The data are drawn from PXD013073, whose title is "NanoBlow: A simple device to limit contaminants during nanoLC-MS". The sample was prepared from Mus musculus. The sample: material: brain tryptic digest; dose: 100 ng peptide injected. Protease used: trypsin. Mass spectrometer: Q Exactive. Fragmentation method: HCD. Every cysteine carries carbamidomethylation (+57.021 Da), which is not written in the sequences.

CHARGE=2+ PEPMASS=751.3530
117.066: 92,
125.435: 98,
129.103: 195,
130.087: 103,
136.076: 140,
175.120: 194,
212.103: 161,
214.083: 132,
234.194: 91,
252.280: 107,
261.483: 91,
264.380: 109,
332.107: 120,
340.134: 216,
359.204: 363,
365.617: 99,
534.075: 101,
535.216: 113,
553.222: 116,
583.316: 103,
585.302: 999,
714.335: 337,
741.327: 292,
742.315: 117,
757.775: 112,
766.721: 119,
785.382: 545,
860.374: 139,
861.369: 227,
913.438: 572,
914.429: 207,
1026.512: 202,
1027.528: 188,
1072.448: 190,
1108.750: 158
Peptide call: GSSDELQAEPEPSR, probability 90%
Mods: none
Chemical formula: C60H96N18O27
Theoretical neutral mass: 1500.6692 Da
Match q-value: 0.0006
Organism: Mus musculus
Neutral mass: 1500.691 Da
Residues the ladder does not order: G1-E5, P10-E11, P12-S13
Peak annotations: [(117.066, "a2"), (175.120, "y1"), (214.083, "b3-H2O"), (332.107, "internal SDE"), (359.204, "y3"), (585.302, "y5"), (714.335, "y6"), (785.382, "y7"), (913.438, "y8"), (1026.512, "y9")]